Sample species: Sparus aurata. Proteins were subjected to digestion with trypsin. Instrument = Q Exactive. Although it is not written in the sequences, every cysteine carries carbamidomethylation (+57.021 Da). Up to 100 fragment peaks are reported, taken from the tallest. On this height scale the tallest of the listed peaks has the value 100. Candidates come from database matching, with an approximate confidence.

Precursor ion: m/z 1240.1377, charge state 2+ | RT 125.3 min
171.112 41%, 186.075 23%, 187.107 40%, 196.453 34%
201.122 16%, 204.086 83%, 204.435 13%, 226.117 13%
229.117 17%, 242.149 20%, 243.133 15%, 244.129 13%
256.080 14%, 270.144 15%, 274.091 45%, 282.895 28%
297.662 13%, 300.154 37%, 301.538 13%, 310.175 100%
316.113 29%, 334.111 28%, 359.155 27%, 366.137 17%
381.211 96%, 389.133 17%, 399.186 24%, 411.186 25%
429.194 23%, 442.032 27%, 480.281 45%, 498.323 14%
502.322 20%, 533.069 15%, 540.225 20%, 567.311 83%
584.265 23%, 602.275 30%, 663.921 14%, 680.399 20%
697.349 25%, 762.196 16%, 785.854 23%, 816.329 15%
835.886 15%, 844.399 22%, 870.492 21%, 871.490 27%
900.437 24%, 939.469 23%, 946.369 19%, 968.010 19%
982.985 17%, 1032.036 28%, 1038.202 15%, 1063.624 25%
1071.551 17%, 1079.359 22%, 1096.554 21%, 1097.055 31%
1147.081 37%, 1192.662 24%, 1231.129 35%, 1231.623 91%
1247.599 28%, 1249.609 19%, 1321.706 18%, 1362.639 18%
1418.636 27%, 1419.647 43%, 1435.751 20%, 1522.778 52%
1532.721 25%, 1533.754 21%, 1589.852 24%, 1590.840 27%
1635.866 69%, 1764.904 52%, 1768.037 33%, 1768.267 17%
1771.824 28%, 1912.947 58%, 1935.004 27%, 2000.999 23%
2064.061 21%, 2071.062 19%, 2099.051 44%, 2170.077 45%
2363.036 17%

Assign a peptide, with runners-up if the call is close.
* SVTEQGLELSNEERNLLSVAYK (secure, 99%)

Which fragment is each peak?
171.112 → int(GL)
187.107 → b2
201.122 → int(VT)
243.133 → int(LE)
270.144 → b3-18
300.154 → int(GLE)
310.175 → y2
359.155 → int(TEQ)
381.211 → y3
399.186 → b4-18
480.281 → y4
567.311 → y5
584.265 → b6-18
602.275 → b6
680.399 → y6
697.349 → b7-18
844.399 → b8
900.437 → b16^2
939.469 → b9-18
968.010 → y17^2
1032.036 → y18^2
1063.624 → y9
1096.554 → y19^2
1097.055 → y19^2+i
1147.081 → y20^2
1192.662 → y10
1231.129 → parent-18^2
1231.623 → parent-17^2
1321.706 → y11
1435.751 → y12
1522.778 → y13
1635.866 → y14
1764.904 → y15
1912.947 → b17
1935.004 → y17
2071.062 → a19
2099.051 → b19
2170.077 → b20

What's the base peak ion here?
It is y2 at m/z 310.175: the last 2 residues (YK), charge 1+.